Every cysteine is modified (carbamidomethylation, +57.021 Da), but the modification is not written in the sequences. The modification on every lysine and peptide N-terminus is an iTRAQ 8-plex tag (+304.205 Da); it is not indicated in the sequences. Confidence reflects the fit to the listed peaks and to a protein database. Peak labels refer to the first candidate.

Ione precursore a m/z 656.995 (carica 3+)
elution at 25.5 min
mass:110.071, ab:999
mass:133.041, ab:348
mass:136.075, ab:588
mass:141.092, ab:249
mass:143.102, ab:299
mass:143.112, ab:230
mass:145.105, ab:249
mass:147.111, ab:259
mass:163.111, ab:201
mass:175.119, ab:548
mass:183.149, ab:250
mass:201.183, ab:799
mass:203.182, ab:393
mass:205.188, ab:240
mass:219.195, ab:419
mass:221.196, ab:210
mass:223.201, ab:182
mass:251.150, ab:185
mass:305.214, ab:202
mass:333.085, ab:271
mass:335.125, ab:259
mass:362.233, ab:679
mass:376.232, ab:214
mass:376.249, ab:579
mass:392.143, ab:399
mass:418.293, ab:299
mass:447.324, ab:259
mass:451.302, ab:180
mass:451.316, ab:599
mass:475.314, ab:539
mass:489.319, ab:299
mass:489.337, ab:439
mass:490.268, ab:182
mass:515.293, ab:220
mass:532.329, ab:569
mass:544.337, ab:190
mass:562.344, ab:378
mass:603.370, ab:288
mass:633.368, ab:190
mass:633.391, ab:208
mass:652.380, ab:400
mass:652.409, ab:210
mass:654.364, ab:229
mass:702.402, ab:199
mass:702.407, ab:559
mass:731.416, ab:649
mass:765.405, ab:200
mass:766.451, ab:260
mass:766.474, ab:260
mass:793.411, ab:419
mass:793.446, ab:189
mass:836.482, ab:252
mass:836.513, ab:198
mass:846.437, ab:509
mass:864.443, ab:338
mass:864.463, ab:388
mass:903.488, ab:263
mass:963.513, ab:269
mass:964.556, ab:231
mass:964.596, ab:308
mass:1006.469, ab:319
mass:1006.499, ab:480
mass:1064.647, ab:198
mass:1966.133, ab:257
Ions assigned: {"y1+": 175.119, "y4+": 532.329, "y5+": 603.370, "y7+": 731.416, "y8+": 846.437, "y9+": 1006.469, "b1+": 362.233, "b2+": 475.314, "b3+": 562.344, "b4+": 633.391, "b5+": 793.411, "b6+": 864.463, "b7+": 963.513, "y4-NH3+": 515.293, "b3-H2O+": 544.337, "a2+": 447.324, "int. CDG": 333.085, "imm(C(cam))": 133.041}
Possible sequences:
1. GISACAVCDGAAPIFR	almost certain
Mods: only the fixed ones
Chemical formula: C77[13C]7H137N24[15N]O25S2
Matched intensity: 33%
Backbone bonds with an ion: 12 of 15
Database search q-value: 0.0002
Precursor neutral mass: 1967.963 Da
Stretches of unproven order: G10-A11, P13-F15

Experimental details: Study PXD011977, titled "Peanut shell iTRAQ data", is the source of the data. organism=Arachis hypogaea. Recorded for this sample: run type: fraction series; material: shell; extract: high-pH reversed-phase peptide fraction; itraq channels: mixed treatment conditions. For digestion, trypsin was used. The measurements were made on TripleTOF 5600.